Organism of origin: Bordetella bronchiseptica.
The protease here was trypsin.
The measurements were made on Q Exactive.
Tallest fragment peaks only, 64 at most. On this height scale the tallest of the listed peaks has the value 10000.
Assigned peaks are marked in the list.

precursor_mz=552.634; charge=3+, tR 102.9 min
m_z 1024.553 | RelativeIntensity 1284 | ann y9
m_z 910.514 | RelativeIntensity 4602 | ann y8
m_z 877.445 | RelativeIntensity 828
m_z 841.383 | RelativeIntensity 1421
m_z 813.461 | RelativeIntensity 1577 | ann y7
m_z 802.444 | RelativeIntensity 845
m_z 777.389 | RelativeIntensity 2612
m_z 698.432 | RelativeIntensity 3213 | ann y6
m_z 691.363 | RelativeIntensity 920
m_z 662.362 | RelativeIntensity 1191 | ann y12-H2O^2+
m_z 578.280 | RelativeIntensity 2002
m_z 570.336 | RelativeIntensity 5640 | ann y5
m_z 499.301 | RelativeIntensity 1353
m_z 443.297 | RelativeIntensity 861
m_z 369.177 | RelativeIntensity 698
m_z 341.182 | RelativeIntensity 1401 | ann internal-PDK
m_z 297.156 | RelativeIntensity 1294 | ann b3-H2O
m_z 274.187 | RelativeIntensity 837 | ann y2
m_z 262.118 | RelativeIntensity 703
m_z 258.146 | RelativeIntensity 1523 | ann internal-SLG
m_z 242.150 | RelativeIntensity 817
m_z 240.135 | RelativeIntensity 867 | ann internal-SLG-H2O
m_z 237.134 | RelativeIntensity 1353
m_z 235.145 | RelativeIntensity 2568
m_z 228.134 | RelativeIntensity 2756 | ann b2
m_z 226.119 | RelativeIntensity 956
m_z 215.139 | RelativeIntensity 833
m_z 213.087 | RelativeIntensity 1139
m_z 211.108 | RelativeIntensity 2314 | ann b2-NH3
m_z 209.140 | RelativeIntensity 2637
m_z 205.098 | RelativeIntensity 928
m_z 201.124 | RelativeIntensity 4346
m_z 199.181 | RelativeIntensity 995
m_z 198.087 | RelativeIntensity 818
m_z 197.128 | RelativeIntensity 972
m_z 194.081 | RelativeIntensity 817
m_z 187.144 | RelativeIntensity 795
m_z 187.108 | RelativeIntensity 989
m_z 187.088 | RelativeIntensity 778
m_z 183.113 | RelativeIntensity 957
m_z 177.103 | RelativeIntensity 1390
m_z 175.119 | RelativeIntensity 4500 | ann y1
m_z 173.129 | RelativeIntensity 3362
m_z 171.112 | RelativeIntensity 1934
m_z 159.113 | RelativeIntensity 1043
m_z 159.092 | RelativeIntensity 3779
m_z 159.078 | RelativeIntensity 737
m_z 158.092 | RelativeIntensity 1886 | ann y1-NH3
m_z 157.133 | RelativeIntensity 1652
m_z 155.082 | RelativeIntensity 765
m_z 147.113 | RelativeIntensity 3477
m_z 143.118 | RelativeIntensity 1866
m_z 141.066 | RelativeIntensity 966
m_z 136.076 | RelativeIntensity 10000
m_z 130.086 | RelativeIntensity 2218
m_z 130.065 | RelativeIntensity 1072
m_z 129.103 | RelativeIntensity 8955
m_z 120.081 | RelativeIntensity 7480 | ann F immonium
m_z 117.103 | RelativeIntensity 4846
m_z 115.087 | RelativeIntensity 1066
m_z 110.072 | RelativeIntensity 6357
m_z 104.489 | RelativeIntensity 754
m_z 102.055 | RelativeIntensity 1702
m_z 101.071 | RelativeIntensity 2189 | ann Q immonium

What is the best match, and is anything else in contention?
VQSLGFNPDKPAQVR [99%]

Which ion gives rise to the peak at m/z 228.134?
It is b2 at m/z 228.134: the first 2 residues (VQ), charge 1+.